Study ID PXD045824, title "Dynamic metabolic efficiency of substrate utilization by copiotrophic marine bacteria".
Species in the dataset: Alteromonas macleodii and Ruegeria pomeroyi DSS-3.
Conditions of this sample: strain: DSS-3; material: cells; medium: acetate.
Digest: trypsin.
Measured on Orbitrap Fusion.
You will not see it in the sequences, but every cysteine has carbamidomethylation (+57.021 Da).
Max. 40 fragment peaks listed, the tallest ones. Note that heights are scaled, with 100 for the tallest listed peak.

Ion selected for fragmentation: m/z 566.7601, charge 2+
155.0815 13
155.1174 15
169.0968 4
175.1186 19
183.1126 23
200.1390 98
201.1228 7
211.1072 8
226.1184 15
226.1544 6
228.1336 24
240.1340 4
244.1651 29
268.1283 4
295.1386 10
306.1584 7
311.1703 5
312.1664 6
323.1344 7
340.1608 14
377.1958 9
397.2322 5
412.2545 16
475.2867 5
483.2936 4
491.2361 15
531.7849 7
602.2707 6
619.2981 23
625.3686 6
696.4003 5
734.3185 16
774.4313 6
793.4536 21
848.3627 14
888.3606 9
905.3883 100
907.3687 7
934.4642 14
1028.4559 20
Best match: NLGNDQNAMR
Confidence: 99%
Modifications: none | Molecular formula: C43H73N17O17S | Precursor mass error: -3.1 ppm | From protein: Uncharacterized protein (SPO3113, Q5LNU0) | Residues: 39-48 | Species: Ruegeria pomeroyi | Neutral mass: 1131.506 Da
Peak labels:
y1: 175.1186
a2: 200.1390
b2-NH3: 211.1072
b2: 228.1336
b3-NH3: 268.1283
y2: 306.1584
y3: 377.1958
y4: 491.2361
y5-NH3: 602.2707
y5: 619.2981
y6: 734.3185
y7: 848.3627
y8-NH3: 888.3606
y8: 905.3883